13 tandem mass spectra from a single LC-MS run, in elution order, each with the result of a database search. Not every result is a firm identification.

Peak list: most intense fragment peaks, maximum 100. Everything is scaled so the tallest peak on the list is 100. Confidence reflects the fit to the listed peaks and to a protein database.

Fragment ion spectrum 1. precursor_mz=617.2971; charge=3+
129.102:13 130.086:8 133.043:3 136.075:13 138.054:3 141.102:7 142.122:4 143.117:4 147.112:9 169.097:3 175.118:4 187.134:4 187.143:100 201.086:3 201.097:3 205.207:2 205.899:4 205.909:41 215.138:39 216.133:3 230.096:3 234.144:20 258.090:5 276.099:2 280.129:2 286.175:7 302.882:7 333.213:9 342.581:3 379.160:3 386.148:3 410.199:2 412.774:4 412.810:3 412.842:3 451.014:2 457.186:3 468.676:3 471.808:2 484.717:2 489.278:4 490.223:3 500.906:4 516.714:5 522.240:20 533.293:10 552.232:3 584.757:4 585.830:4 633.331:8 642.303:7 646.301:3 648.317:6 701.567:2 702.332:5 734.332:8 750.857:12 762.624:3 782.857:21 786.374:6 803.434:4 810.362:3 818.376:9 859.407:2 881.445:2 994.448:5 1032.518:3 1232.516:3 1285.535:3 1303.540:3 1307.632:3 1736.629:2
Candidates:
1) TIAPC[+57.0215]QK[+57.0215]AM[+15.9949]QDAEVSK [moderate]
Matched peaks:
129.102  y1-18
130.086  y1-17
133.043  imm(C(cam))
141.102  AP-28 internal
147.112  y1
169.097  AP internal
187.143  a2
201.086  AE internal
215.138  b2
216.133  y2-18
230.096  PC[+57.0215]-28 internal
234.144  y2
258.090  PC[+57.0215] internal
276.099  M[+15.9949]Q internal
286.175  b3
333.213  y3
386.148  PC[+57.0215]Q internal
457.186  APC[+57.0215]Q internal
522.240  y13^3
533.293  y5
642.303  PC[+57.0215]QK[+57.0215]A internal
648.317  y6
702.332  y12-64^2
734.332  y12^2
750.857  y13-64^2
782.857  y13^2
786.374  y14-64^2
818.376  y14^2
994.448  y9
1307.632  y11

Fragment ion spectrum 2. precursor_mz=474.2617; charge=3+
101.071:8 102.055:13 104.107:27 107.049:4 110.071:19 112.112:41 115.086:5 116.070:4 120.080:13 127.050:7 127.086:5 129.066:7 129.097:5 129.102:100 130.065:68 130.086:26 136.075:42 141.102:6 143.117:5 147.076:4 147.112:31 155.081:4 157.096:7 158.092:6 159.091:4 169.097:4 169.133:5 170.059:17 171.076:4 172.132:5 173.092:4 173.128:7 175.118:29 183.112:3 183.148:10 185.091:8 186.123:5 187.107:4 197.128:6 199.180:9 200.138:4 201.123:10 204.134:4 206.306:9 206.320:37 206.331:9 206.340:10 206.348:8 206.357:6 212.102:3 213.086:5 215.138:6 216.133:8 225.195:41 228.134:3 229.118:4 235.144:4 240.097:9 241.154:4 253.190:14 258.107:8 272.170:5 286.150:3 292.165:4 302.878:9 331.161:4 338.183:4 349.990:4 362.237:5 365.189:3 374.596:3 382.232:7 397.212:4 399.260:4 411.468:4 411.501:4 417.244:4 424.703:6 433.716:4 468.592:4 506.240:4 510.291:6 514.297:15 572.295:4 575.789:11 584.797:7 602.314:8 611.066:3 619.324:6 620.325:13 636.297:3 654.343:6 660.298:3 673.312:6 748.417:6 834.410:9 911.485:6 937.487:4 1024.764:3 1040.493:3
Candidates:
1) [+26.0157]-LLEQYKEESKK [moderate]
Matched peaks:
101.071  imm(Q)
102.055  imm(E)
112.112  a1
129.102  y1-18
130.086  y1-17
136.075  imm(Y)
147.112  y1
225.195  a2
253.190  b2
362.237  y3
382.232  b3
510.291  b4
575.789  y9-18^2
584.797  y9^2
602.314  y5-18
620.325  y5
748.417  y6
911.485  y7

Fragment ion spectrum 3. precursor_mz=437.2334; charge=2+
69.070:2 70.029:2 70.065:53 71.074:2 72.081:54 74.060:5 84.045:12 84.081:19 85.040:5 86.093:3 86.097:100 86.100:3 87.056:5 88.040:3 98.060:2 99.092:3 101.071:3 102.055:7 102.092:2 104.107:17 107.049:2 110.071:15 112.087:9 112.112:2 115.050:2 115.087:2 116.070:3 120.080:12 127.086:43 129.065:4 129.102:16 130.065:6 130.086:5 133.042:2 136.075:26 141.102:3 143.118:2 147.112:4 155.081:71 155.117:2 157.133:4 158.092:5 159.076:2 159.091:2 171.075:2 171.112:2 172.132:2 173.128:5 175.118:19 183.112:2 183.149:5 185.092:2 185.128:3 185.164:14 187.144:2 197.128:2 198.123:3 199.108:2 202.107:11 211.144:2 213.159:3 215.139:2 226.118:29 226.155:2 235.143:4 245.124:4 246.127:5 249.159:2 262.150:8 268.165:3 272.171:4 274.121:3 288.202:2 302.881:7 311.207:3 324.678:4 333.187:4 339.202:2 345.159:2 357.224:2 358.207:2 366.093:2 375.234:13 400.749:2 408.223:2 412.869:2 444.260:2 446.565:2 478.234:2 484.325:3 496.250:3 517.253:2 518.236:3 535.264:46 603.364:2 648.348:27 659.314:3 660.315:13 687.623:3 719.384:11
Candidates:
1) [+26.0157]-AGALC[+57.0215]LSR [strong]
Bonds covered: 7 of 7
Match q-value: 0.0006
Taxon: Bos taurus
Matched peaks:
70.065  a1
86.097  imm(L/I)
98.060  b1
101.071  GA-28 internal
112.087  imm(R-17)
127.086  a2
129.065  GA internal
133.042  imm(C(cam))
155.081  b2
157.133  AL-28 internal
158.092  y1-17
175.118  y1
185.128  AL internal
198.123  a3
226.118  b3
245.124  y2-17
246.127  LC[+57.0215]-28 internal
262.150  y2
274.121  LC[+57.0215] internal
311.207  a4
324.678  y5^2
339.202  b4
345.159  ALC[+57.0215] internal
357.224  y3-18
358.207  y3-17
375.234  y3
517.253  y4-18
518.236  y4-17
535.264  y4
648.348  y5
719.384  y6

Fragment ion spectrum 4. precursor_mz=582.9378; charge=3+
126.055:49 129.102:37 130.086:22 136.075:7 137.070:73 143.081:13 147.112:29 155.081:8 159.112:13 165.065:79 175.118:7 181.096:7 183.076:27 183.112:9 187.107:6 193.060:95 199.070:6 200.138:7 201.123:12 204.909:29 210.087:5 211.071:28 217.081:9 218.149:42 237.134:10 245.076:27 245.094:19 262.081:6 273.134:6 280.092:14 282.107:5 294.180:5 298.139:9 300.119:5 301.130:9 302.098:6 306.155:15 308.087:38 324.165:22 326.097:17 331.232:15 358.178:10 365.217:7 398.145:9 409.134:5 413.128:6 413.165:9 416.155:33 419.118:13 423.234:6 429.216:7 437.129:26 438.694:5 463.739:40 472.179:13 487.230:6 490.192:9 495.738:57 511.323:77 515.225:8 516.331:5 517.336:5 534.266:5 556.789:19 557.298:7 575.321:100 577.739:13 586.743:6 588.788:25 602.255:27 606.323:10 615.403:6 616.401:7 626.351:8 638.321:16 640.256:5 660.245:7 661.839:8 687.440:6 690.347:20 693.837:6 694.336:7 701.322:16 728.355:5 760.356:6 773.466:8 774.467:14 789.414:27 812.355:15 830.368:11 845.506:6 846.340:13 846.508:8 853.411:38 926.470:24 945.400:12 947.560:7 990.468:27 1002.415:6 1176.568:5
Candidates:
1) [+42.0106]-QGDEVSVHYDPM[+15.9949]IAK [moderate]
2) [+42.0106]-QGDEVSVHYDP[+15.9949]MIAK [very weak]
Too few site-determining ions to place the modification firmly.
Matched peaks (first sequence):
129.102  y1-18
130.086  y1-17
136.075  imm(Y)
143.081  a1
147.112  y1
200.138  y2-18
201.123  y2-17
210.087  b2-18
211.071  b2-17
218.149  y2
302.098  GDE internal
306.155  SVH-18 internal
324.165  SVH internal
326.097  b3-17
331.232  y3
358.178  PM[+15.9949]I internal
416.155  HYD internal
423.234  VSVH internal
429.216  PM[+15.9949]IA internal
438.694  b8-18^2
463.739  y8-64^2
487.230  SVHY internal
495.738  y8^2
511.323  y5-64
515.225  VHYD internal
556.789  y10-64^2
575.321  y5
577.739  b10-18^2
586.743  b10^2
588.788  y10^2
606.323  y11-64^2
626.351  y6-64
638.321  y11^2
640.256  b6-18
690.347  y6
693.837  y12-18^2
694.336  y12-17^2
728.355  y13-64^2
760.356  y13^2
789.414  y7-64
853.411  y7
926.470  y8-64
990.468  y8
1176.568  y10

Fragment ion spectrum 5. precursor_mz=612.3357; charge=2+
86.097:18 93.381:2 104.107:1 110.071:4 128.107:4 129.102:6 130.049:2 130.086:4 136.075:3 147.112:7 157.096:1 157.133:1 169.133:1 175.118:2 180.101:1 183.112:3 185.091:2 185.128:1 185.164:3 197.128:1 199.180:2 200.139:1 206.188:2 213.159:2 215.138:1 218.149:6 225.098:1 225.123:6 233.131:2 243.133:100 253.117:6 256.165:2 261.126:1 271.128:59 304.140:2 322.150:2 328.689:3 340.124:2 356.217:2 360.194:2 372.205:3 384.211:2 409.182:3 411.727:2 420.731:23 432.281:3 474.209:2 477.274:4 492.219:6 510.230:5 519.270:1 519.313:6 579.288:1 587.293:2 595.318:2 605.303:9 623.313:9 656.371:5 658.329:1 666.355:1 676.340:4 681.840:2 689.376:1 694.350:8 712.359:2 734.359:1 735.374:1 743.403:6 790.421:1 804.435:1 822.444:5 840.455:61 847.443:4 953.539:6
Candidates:
1) [+42.0106]-DLLPSHSTIAK [moderate]
Matched peaks:
86.097  imm(L/I)
110.071  imm(H)
129.102  y1-18
130.049  a1
130.086  y1-17
147.112  y1
157.096  PS-28 internal
157.133  IA-28 internal
185.091  PS internal
185.128  IA internal
197.128  TI-18 internal
200.139  y2-18
215.138  TI internal
218.149  y2
225.098  SH internal
243.133  a2
253.117  b2-18
271.128  b2
304.140  PSH-18 internal
322.150  PSH internal
328.689  y6^2
356.217  a3
372.205  y7^2
384.211  b3
409.182  PSHS internal
411.727  y8-18^2
420.731  y8^2
432.281  y4
477.274  y9^2
510.230  PSHST internal
519.313  y5
623.313  PSHSTI internal
656.371  y6
743.403  y7
822.444  y8-18
840.455  y8
953.539  y9

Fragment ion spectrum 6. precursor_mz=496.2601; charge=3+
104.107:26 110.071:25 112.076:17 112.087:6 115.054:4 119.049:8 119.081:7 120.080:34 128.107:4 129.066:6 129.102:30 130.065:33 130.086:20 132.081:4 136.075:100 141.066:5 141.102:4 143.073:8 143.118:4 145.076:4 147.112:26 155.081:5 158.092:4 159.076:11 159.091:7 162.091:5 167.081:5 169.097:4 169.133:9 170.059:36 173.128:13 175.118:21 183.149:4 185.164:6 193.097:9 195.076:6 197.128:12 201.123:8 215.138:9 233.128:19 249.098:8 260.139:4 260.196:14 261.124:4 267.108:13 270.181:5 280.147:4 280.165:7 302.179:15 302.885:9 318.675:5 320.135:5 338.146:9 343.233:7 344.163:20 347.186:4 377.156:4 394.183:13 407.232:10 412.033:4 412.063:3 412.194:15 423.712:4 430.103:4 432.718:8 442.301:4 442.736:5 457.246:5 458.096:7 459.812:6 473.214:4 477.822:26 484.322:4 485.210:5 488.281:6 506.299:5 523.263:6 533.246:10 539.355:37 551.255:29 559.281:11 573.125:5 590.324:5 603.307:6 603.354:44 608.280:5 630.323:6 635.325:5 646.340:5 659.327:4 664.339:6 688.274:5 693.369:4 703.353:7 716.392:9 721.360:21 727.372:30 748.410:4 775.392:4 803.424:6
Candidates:
1) EHAGK[+27.9949]IGYPVM[+15.9949]IK [strong]
Bonds covered: 10 of 12
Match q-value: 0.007
Taxon: Mus musculus
Matched peaks:
110.071  imm(H)
129.102  y1-18
130.086  y1-17
136.075  imm(Y)
147.112  y1
249.098  b2-18
260.196  y2
267.108  b2
270.181  y5-64^2
302.179  y5^2
320.135  b3-18
338.146  b3
343.233  y3-64
344.163  PVM[+15.9949] internal
377.156  b4-18
407.232  y3
442.301  y4-64
457.246  PVM[+15.9949]I internal
506.299  y4
523.263  a5
533.246  b5-18
539.355  y5-64
551.255  b5
603.354  y5
664.339  b6
693.369  a7
703.353  b7-18
721.360  b7

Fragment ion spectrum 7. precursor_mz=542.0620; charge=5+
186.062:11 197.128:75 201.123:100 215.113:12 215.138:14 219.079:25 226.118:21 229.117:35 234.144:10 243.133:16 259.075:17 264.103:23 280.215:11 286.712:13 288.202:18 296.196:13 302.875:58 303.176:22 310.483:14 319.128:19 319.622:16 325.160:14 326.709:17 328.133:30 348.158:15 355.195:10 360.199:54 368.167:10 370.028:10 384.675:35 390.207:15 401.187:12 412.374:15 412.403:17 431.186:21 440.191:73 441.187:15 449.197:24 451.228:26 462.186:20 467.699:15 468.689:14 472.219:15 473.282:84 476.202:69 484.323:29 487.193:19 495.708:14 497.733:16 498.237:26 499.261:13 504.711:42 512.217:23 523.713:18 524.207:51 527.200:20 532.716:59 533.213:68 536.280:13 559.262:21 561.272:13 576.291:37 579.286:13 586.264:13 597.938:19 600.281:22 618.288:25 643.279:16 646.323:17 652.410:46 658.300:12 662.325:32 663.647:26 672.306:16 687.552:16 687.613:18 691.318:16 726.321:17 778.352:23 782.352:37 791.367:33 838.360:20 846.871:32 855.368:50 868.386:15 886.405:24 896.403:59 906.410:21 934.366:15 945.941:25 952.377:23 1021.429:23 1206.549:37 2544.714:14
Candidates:
1) SIM[+15.9949]AAAGVPVVEGYHGKDQSDQC[+57.0215]LR picked at isotope +2 [very strong]
Bonds covered: 16 of 24
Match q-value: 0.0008
Taxon: Mus musculus
Matched peaks:
201.123  b2
288.202  y2
296.196  VPV internal
348.158  b3
355.195  b4-64
401.187  b4-18
472.219  b5-18
487.193  EGYH internal
559.262  y4-17
561.272  b6
576.291  y4
597.938  y15^3
600.281  b7-18
618.288  b7
672.306  y11^2
691.318  y5
778.352  y6
782.352  y13^2
838.360  y14-17^2
846.871  y14^2
896.403  y15^2
906.410  y7
945.941  y16^2
1021.429  y8
1206.549  y10

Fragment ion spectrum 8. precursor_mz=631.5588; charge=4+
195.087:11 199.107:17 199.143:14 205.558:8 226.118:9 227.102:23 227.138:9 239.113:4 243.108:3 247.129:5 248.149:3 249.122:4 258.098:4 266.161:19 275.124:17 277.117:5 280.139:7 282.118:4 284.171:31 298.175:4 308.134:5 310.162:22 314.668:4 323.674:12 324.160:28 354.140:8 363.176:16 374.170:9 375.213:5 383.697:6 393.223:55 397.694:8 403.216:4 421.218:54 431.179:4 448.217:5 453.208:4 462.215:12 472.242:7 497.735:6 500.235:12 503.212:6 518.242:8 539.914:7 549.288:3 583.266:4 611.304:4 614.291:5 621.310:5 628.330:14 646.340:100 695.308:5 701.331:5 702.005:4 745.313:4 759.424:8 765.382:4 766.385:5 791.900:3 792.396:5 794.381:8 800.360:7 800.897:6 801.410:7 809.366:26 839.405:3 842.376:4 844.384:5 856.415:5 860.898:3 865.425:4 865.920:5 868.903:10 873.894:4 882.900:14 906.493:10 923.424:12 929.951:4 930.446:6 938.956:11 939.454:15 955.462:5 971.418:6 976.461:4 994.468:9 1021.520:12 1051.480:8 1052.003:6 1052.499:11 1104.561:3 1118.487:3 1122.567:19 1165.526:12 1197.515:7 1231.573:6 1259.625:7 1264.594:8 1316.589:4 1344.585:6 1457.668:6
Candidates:
1) [+26.0157]-LSGHPEFEAGNVHTDFIPQHHK [weak]
Matched peaks:
195.087  GH internal
199.107  PE-28 internal
199.143  a2
226.118  PQ internal
227.102  PE internal
227.138  b2
239.113  HT internal
243.108  AGN internal
247.129  HH-28 internal
249.122  EF-28 internal
266.161  y2-18
275.124  HH internal
277.117  EF internal
282.118  SGH internal
284.171  y2
323.674  y5^2
324.160  b6^2
354.140  HTD internal
363.176  PQH internal
374.170  PEF internal
393.223  a4
397.694  b7^2
403.216  y3-18
421.218  b4
453.208  b8-18^2
462.215  b8^2
497.735  b9^2
500.235  PQHH internal
503.212  PEFE internal
539.914  b15^3
549.288  y4
583.266  b11^2
621.310  y10-18^2
646.340  y5
701.331  b13^2
759.424  y6
765.382  y13^2
766.385  a7
791.900  y14-18^2
792.396  y14-18^2 iso1
794.381  b7
800.360  b15-18^2
800.897  y14^2
809.366  b15^2
856.415  y15-18^2
865.425  y15^2
865.920  y15^2 iso1
873.894  b16-18^2
882.900  b16^2
906.493  y7
923.424  b8
929.951  y16-18^2
930.446  y16-18^2 iso1
938.956  y16^2
939.454  y16^2 iso1
994.468  b9
1021.520  y8
1051.480  b10
1052.003  b19^2
1052.499  b19^2 iso1
1104.561  y9-18
1122.567  y9
1165.526  b11
1259.625  y10
1264.594  b12

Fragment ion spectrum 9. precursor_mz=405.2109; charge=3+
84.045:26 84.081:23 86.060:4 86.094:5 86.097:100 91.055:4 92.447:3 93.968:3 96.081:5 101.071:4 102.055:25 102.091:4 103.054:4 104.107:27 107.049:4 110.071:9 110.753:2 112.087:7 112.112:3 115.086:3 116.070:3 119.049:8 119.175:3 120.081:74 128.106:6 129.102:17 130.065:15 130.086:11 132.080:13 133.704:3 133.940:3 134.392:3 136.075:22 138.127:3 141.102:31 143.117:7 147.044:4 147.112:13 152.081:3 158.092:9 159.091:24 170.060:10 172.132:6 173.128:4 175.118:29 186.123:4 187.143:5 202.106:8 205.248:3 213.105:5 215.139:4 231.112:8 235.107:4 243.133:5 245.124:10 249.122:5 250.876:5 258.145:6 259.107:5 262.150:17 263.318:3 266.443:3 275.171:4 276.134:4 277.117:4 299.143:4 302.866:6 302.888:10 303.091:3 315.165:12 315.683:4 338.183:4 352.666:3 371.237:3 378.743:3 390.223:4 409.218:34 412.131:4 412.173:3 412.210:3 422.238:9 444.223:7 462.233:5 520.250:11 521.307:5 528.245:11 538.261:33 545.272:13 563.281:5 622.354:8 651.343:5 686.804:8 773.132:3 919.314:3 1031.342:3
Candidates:
1) K[+57.0215]EFTLEFSR [weak]
2) KE[+57.0215]FTLEFSR [very weak]
Too few site-determining ions to place the modification firmly.
Matched peaks (first sequence):
84.045  imm(E-18)
86.097  imm(L/I)
102.055  imm(E)
112.087  imm(R-17)
120.081  imm(F)
158.092  y1-17
175.118  y1
245.124  y2-17
262.150  y2
315.165  b2
409.218  y3
444.223  b3-18
462.233  b3
520.250  y4-18
538.261  y4
545.272  b4-18
563.281  b4
651.343  y5

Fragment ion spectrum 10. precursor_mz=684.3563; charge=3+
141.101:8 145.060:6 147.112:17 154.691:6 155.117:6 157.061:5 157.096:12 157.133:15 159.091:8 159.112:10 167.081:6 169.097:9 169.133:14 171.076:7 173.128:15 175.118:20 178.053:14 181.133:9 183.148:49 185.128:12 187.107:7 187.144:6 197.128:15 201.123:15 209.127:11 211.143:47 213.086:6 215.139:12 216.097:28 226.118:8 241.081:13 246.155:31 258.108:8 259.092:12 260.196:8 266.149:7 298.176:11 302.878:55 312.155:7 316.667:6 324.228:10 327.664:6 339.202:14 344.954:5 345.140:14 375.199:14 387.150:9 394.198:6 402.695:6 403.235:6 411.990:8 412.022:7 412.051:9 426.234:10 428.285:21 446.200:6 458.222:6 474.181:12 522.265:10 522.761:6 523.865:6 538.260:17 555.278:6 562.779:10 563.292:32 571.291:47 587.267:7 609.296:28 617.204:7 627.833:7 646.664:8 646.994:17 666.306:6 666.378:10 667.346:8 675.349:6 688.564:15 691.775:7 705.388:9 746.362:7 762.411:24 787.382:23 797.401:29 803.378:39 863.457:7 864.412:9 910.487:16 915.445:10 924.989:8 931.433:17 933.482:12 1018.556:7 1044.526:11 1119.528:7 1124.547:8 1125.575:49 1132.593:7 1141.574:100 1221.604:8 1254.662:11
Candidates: none found

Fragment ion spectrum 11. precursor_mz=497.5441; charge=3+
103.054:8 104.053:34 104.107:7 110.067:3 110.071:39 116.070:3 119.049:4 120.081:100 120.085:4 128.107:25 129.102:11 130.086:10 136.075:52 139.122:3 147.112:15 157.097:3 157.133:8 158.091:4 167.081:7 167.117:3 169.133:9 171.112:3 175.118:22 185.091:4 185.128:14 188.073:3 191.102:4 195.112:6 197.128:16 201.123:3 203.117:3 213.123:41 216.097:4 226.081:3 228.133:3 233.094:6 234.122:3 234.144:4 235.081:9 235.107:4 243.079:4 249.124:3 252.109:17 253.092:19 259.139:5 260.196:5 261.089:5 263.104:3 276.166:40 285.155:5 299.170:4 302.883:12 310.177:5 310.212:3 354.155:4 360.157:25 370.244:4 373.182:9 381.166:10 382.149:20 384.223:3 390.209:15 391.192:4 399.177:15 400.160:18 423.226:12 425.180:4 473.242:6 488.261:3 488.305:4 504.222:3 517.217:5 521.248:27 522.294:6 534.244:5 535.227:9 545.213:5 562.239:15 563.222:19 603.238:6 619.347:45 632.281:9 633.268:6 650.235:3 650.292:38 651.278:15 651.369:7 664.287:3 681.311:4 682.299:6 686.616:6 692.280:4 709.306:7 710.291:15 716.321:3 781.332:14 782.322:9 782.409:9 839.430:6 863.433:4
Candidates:
1) HN[+0.9840]FYFMEMNTR [strong]
Bonds covered: 9 of 10
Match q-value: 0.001
Taxon: Mus musculus
Matched peaks:
104.053  imm(M)
110.071  imm(H)
120.081  imm(F)
136.075  imm(Y)
158.091  y1-17
175.118  y1
216.097  NT internal
233.094  ME-28 internal
235.081  b2-18
235.107  N[+0.9840]F-28 internal
243.079  ME-18 internal
253.092  b2
259.139  y2-17
261.089  ME internal
263.104  N[+0.9840]F internal
276.166  y2
373.182  y3-17
382.149  b3-18
390.209  y3
400.160  b3
504.222  y4-17
521.248  y4
535.227  a4
545.213  b4-18
563.222  b4
632.281  y5-18
633.268  y5-17
650.292  y5
682.299  a5
692.280  b5-18
710.291  b5
781.332  y6

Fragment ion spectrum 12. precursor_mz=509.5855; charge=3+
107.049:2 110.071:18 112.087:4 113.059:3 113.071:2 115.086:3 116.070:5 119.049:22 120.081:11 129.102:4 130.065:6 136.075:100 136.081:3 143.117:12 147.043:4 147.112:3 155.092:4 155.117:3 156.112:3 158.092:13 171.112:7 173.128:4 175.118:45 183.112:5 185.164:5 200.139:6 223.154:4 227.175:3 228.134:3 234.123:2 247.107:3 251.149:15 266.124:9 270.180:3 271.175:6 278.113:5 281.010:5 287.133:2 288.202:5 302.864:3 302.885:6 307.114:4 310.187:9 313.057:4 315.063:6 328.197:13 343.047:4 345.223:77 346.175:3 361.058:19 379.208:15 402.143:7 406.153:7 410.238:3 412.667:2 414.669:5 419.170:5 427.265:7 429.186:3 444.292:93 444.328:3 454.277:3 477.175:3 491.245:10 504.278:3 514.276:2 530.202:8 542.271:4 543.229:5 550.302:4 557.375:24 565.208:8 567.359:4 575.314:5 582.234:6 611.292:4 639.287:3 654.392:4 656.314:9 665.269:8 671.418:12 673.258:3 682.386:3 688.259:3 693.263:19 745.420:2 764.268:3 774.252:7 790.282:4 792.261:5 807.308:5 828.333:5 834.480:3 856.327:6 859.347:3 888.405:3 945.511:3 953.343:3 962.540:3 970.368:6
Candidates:
1) YC[+47.9847]LHQYNIVGLR [strong]
Bonds covered: 10 of 11
Taxon: Mus musculus
Matched peaks:
110.071  imm(H)
112.087  imm(R-17)
136.075  imm(Y)
143.117  GL-28 internal
158.092  y1-17
171.112  GL internal
175.118  y1
200.139  NI-28 internal
223.154  LH-28 internal
228.134  NI internal
251.149  LH internal
266.124  HQ internal
270.180  IVG internal
271.175  y2-17
278.113  YN internal
288.202  y2
315.063  b2
328.197  y3-17
345.223  y3
379.208  LHQ internal
402.143  C[+47.9847]LH internal
427.265  y4-17
429.186  HQY internal
444.292  y4
477.175  b7-17^2
530.202  C[+47.9847]LHQ internal
542.271  LHQY internal
543.229  HQYN internal
550.302  y9^2
557.375  y5
565.208  b4
654.392  y6-17
665.269  a5
671.418  y6
693.263  b5
828.333  a6
834.480  y7
856.327  b6
945.511  y8-17
953.343  b7-17
962.540  y8
970.368  b7

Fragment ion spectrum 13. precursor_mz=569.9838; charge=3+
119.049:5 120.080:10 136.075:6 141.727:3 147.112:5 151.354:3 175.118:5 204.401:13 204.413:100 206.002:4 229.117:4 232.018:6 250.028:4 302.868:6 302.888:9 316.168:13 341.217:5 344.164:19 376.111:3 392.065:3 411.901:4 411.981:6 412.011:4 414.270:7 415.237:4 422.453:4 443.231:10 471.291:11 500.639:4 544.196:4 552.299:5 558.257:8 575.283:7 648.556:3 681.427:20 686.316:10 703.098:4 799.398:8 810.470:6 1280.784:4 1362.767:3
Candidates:
1) [+42.0106]-MGLVDQLVEPLGPGIK [strong]
Bonds covered: 10 of 15
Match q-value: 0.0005
Taxon: Mus musculus
Matched peaks:
147.112  y1
316.168  a3
341.217  y7^2
344.164  b3
414.270  y4
415.237  a4
443.231  b4
471.291  y5
558.257  b5
681.427  y7
686.316  b6
799.398  b7
810.470  y8

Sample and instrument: The specimen is from Mus musculus. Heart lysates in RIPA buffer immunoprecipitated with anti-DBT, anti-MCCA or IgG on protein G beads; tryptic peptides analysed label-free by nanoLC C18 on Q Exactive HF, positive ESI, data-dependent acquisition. Conditions of this sample: treatment: anti-MCCA antibody pull-down. The peptides result from digestion with trypsin. Fragmented by HCD.